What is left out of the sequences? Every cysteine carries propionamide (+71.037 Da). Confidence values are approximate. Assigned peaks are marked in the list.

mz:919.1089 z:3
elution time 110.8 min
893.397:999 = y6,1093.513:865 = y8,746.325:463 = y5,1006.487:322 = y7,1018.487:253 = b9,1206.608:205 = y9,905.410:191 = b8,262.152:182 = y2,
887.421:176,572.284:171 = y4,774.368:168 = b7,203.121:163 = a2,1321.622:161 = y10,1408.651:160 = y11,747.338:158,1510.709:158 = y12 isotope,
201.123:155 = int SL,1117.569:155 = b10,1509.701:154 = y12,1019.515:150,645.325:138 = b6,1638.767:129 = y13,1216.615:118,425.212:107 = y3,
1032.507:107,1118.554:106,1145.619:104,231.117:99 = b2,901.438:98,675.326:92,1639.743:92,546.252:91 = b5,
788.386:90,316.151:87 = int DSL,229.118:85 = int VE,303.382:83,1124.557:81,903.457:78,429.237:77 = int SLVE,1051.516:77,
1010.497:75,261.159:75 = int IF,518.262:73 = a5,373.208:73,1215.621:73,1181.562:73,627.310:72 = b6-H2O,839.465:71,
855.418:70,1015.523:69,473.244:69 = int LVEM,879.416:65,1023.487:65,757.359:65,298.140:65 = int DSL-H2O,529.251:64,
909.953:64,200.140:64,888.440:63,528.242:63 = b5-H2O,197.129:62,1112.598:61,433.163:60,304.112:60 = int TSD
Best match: MVDSLVEMLVETSDLSIFCFYSR
Chance of being right: 99%
Modifications: only the fixed ones
Precursor error: +3.4 ppm
Matched intensity: 69%
Organism: Homo sapiens
Precursor neutral mass: 2754.305 Da
Order not shown by the fragments: M1-V2, D3-L5, S22-R23

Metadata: Organism: Homo sapiens. The protease here was trypsin. Measured on Q Exactive HF (HCD).